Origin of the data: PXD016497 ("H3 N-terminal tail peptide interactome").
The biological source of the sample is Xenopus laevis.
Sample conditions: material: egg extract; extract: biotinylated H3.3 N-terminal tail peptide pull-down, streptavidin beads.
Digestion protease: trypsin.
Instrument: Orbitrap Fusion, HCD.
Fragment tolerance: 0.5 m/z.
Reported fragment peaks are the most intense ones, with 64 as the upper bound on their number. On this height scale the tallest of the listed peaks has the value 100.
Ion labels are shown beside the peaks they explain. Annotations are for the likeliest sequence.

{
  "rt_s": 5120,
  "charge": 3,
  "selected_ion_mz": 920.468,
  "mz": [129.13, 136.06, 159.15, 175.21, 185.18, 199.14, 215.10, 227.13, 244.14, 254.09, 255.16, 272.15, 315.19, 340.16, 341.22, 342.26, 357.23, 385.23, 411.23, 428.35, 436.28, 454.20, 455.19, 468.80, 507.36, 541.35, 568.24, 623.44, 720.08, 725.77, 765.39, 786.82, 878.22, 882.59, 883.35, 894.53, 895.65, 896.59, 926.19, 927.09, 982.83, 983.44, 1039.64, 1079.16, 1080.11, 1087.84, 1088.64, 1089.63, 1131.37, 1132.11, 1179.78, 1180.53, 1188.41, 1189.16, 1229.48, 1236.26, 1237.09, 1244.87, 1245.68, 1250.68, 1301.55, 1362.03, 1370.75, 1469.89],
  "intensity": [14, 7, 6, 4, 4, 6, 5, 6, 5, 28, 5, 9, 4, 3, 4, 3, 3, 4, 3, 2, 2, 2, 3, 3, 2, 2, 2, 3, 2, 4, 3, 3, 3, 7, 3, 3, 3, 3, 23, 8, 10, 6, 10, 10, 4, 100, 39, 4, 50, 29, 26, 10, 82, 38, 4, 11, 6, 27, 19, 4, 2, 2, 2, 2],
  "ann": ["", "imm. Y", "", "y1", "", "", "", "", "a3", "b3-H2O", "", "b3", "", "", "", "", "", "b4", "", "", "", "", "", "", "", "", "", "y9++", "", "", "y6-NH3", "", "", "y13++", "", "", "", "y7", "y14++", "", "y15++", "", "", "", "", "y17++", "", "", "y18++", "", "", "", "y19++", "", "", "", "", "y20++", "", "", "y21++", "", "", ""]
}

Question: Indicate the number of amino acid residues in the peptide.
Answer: A total of 23 residues.

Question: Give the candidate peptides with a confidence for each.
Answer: ASILNSPLISNYQLYWNSYNSRR
Conf.: very strong

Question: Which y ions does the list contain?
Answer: y1, y7, y9, y13, y14, y15, y17, y18, y19, y20 and y21.

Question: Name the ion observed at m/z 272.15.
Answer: The signal at m/z 272.15 corresponds to b3, namely the first 3 residues (ASI), charge 1+.